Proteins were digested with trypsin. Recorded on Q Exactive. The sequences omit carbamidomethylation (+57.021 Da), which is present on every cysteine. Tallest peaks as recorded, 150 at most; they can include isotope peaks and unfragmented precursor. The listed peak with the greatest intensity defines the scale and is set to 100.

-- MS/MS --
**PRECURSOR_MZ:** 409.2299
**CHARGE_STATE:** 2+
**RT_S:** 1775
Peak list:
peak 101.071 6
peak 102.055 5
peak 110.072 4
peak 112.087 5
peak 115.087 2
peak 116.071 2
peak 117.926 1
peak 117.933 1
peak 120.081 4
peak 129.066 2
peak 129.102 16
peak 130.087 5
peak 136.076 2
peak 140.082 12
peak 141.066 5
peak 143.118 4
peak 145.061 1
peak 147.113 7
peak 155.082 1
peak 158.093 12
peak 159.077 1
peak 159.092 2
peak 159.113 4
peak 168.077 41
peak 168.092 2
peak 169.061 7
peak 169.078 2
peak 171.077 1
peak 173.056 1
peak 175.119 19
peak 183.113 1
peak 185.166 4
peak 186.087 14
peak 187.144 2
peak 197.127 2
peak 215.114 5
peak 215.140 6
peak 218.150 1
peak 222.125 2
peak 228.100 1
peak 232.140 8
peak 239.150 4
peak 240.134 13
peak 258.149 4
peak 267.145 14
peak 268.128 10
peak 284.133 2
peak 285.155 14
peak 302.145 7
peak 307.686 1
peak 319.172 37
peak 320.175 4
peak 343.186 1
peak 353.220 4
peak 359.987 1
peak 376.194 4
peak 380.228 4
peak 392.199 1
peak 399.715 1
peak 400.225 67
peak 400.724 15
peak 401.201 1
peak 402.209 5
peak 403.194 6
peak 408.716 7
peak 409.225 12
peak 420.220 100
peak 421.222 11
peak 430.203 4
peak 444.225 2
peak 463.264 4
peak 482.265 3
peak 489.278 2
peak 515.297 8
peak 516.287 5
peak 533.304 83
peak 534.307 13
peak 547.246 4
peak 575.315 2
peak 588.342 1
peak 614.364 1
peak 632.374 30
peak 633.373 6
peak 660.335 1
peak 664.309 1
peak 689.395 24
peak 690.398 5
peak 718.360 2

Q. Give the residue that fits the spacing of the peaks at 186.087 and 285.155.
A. Difference 99.068, in line with valine (V) (residue mass 99.068).

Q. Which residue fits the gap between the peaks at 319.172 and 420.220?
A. The gap comes to 101.048. The residue that fits is threonine (T), residue mass 101.048.

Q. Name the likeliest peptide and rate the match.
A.
1. QGVLTSGR, probability 0.99

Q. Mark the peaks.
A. 101.071 is a1, 112.087 is imm(R-NH3), 145.061 is internal SG, 158.093 is a2, 168.077 is b2-H2O, 169.061 is b2-NH3, 169.078 is b2-H2O+i, 175.119 is y1, 186.087 is b2, 187.144 is internal LT-CO, 197.127 is internal LT-H2O, 215.114 is y2-NH3, 215.140 is internal LT, 232.140 is y2, 258.149 is y5-H2O²⁺, 267.145 is b3-H2O, 268.128 is b3-NH3, 285.155 is b3, 302.145 is y3-NH3, 307.686 is y6-H2O²⁺, 319.172 is y3, 320.175 is y3+i, 380.228 is b4-H2O, 400.225 is prec-H2O²⁺, 400.724 is prec-H2O²⁺+i, 402.209 is y4-H2O, 403.194 is y4-NH3, 420.220 is y4, 421.222 is y4+i, 482.265 is b5-NH3, 515.297 is y5-H2O, 533.304 is y5, 534.307 is y5+i, 614.364 is y6-H2O, 632.374 is y6, 633.373 is y6+i, 689.395 is y7, 690.398 is y7+i

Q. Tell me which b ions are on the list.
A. b2 and b3.

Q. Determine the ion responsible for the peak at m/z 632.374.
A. m/z 632.374 is due to y6, that is, the last 6 residues (VLTSGR), charge 1+.